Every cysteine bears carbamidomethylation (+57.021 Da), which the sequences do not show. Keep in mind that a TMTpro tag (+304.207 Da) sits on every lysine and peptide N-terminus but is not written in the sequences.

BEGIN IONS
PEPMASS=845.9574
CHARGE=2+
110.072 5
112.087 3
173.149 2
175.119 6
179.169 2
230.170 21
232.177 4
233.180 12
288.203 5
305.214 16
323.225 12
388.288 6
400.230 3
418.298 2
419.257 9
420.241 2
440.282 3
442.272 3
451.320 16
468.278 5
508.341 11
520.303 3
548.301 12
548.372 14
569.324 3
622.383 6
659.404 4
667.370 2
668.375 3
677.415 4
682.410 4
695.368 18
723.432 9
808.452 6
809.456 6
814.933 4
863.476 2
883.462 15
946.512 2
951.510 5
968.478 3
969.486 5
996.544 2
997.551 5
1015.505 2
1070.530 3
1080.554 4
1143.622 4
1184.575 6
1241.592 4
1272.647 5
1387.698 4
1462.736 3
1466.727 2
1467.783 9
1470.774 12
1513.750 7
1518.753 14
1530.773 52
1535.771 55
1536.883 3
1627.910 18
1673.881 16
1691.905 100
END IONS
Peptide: NEFLCTNGK (firm, 99%)
PTMs: only the fixed ones
Elemental formula: C61[13C]14H121N15[15N]4O22S
Calculated monoisotopic mass: 1689.9005 Da
Precursor mass error: -0.2 ppm
Bond coverage: 8 of 8
Order not fixed by the main ion series: none
Peaks accounted for:
| m/z | ion |
|---|---|
| 305.214 | whole tag |
| 419.257 | b1 |
| 451.320 | y1 |
| 508.341 | y2 |
| 520.303 | a2 |
| 548.301 | b2 |
| 622.383 | y3 |
| 667.370 | a3 |
| 695.368 | b3 |
| 723.432 | y4 |
| 808.452 | b4 |
| 809.456 | b4 iso1 |
| 883.462 | y5 |
| 968.478 | b5 |
| 996.544 | y6 |
| 1143.622 | y7 |
| 1272.647 | y8 |

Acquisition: The sample is from Python bivittatus. The sample: material: heart ventricle tissue; mixed: pooled feeding timepoints (TMT multiplex). The peptides result from digestion with trypsin. Instrument of acquisition: Q Exactive HF-X. The peak lists were processed by MaxQuant, which moves fragments of known charge to their 1+ m/z.